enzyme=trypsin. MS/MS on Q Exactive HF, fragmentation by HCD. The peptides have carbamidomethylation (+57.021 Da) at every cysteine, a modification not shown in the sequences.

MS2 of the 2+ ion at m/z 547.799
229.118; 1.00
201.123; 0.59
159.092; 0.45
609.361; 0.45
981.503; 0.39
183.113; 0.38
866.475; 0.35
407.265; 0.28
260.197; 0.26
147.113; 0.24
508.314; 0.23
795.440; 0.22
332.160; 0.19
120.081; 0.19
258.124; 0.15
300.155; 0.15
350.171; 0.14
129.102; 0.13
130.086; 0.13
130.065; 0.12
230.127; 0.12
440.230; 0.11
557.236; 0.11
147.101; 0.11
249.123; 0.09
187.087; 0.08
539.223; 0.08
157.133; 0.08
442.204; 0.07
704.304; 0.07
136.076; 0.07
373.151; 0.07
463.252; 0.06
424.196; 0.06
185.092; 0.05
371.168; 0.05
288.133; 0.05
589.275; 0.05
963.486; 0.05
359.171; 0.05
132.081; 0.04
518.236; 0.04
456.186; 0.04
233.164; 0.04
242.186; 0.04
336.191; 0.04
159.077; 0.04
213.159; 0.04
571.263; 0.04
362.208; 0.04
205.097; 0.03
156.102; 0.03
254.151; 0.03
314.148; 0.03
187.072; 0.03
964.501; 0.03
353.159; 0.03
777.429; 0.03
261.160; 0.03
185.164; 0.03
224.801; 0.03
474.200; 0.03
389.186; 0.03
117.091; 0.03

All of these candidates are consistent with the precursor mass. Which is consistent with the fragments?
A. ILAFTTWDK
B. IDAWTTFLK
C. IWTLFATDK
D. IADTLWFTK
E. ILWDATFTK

Option: B; peptide: IDAWTTFLK.

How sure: 0.99
Assignments: 229.118 is b_2, 201.123 is a_2, 159.092 is immonium W, 609.361 is y_5, 981.503 is y_8, 866.475 is y_7, 407.265 is y_3, 260.197 is y_2, 147.113 is y_1, 508.314 is y_4, 795.440 is y_6, 332.160 is int(TTF-18), 120.081 is immonium F, 258.124 is int(AW), 300.155 is b_3, 350.171 is int(TTF), 129.102 is y_1-18, 130.086 is y_1-17, 230.127 is int(AW-28), 249.123 is int(TF), 373.151 is int(DAW), 463.252 is int(TTFL), 288.133 is int(WT), 963.486 is y_8-18, 359.171 is int(AWT), 233.164 is int(FL-28), 242.186 is y_2-18, 159.077 is int(DA-28), 362.208 is int(TFL), 187.072 is int(DA), 777.429 is y_6-18, 261.160 is int(FL), 474.200 is int(DAWT)